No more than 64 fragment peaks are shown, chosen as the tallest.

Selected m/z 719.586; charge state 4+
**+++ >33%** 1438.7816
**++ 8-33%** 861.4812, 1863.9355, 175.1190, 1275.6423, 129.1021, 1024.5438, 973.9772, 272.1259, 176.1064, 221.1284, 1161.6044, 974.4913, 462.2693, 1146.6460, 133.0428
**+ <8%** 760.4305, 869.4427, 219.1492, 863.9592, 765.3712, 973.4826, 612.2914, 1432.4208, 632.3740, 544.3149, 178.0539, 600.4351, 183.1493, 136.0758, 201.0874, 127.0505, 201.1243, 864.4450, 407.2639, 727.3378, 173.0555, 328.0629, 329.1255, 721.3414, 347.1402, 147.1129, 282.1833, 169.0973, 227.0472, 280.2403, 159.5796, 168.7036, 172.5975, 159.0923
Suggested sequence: GDVFTC(+57.02)SVM(+15.99)HEALHNHYTQK(+42.01)SISR (long shot)
Annotation:
* 861.4812 = y_7
* 175.1190 = y_1
* 1275.6423 = y_10
* 1024.5438 = y_8
* 272.1259 = b_3
* 1161.6044 = y_9
* 462.2693 = y_4
* 133.0428 = imm(C(cam))
* 760.4305 = y_6
* 632.3740 = y_5
* 136.0758 = imm(Y)
* 173.0555 = b_2
* 329.1255 = int. C(+57.02)SV-H2O
* 347.1402 = int. C(+57.02)SV

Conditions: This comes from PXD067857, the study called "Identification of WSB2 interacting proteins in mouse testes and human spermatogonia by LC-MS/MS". Species listed for the study: Homo sapiens and Mus musculus. The study identifies proteins interacting with WSB2 in mouse testes and in a human spermatogonia cell line. Lysates were immunoprecipitated with an anti-WSB2 antibody or control IgG and the co-precipitated proteins identified by label-free LC-MS/MS. The sample: material: spermatogonia cell line lysate; treatment: anti-WSB2 pull-down. Cleaved with trypsin. The experiment used Orbitrap Fusion Lumos as its mass spectrometer. Charge deconvolution was applied to those fragments whose charge was readable.